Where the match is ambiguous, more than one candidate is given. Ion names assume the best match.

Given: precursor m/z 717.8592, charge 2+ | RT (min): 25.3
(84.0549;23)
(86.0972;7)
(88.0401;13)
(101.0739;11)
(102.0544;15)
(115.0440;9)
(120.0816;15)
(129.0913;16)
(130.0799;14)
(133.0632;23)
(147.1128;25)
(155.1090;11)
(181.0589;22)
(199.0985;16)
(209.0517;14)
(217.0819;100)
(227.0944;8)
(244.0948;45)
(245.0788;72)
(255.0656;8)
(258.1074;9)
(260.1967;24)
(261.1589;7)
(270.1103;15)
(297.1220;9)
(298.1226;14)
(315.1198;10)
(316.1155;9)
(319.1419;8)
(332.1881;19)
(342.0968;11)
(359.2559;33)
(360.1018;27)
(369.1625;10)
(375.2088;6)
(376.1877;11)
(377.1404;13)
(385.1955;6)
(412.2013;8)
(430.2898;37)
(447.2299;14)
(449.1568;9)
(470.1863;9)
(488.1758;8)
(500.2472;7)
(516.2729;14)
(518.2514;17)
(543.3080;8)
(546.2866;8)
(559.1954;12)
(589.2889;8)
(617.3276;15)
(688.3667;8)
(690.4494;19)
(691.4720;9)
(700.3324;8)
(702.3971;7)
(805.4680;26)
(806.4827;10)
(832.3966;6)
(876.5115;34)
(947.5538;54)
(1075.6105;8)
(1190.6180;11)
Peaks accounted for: y1 +K at 147.1128 | y2 +L at 260.1967 | y3 +V at 359.2559 | y4 +A at 430.2898 | y6 +FL at 690.4494 | y7 +D at 805.4680 | y8 +A at 876.5115 | y9 +A at 947.5538 | y10 +Q at 1075.6105 | y11 +D at 1190.6180 | b2 +DE at 245.0788 | b3 +D at 360.1018 | b4 +Q at 488.1758 | b5 +A at 559.1954 | b3-18 at 342.0968 | a1 at 88.0401 | a2 at 217.0819 | internal DQ at 244.0948 | internal AAD at 258.1074 | internal FL at 261.1589 | internal DFL at 376.1877 | imm(L/I) at 86.0972 | imm(E) at 102.0544 | imm(F) at 120.0816 | y7 13C at 806.4827
Assignment: DEDQAADFLAVLK
Confidence in the match: secure, 99%
Modified residues: none; Molecular formula: C63H99N15O23; Calculated monoisotopic mass: 1433.7038 Da; Precursor mass error: +0.0 ppm; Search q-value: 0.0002; Organism: Apis mellifera; Peptide ends: one end was not made by the enzyme

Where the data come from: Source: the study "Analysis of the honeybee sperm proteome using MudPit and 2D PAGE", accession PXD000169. organism=Apis mellifera. Recorded for this sample: material: sperm; time: adult male, 2-3 weeks after emergence; method: MudPIT, strong cation exchange then C18, Agilent QTOF. The protein sample was treated with trypsin for digestion.